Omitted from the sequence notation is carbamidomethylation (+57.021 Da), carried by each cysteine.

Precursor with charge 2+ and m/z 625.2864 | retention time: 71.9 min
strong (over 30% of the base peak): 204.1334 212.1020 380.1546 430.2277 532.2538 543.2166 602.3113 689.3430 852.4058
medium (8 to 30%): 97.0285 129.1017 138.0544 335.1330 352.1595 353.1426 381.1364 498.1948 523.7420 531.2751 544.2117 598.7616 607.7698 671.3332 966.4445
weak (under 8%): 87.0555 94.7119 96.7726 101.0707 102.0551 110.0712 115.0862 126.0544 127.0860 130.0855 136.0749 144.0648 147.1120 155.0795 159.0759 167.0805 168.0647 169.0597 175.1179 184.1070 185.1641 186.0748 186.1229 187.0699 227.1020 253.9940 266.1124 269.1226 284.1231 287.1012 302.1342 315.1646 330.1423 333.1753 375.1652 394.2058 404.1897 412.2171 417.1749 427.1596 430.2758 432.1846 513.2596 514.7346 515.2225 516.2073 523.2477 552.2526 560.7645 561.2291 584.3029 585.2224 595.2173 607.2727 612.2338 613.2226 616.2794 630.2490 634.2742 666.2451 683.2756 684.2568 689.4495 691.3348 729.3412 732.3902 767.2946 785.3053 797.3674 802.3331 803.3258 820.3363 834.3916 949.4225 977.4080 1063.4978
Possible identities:
1. EGPNYSATPEGK	99%
Modifications: none; Chemical formula: C53H80N14O21; Monoisotopic mass: 1248.5622 Da; Precursor mass error: -3.2 ppm; Share of listed intensity explained: 72%; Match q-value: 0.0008; Observed mass: 1248.558 Da; Termini: one end was not made by the enzyme; Order taken from the database: none
Peak assignments:
87.0555: imm. N
102.0551: a1
127.0860: internal GP-CO
129.1017: y1-H2O
130.0855: y1-NH3
136.0749: imm. Y
147.1120: y1
155.0795: internal GP
159.0759: a2
169.0597: b2-H2O
184.1070: internal PN-CO
186.1229: y2-H2O
187.0699: b2
204.1334: y2
212.1020: internal PN
227.1020: internal PE
266.1124: b3-H2O
269.1226: internal GPN
284.1231: b3
315.1646: y3-H2O
333.1753: y3
375.1652: internal PNY
380.1546: b4-H2O
381.1364: b4-NH3
412.2171: y4-H2O
430.2277: y4
432.1846: internal GPNY
513.2596: y5-H2O
523.2477: y10-H2O^2
523.7420: y10-NH3^2
531.2751: y5
532.2538: y10^2
543.2166: b5-H2O
552.2526: y11-NH3^2
560.7645: y11^2
561.2291: b5
584.3029: y6-H2O
602.3113: y6
616.2794: precursor-H2O^2
630.2490: b6-H2O
671.3332: y7-H2O
689.3430: y7
802.3331: b8-H2O
820.3363: b8
834.3916: y8-H2O
852.4058: y8
949.4225: y9-NH3
966.4445: y9
1063.4978: y10

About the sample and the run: The peptides result from digestion with trypsin. Instrument = Q Exactive; fragmentation = HCD.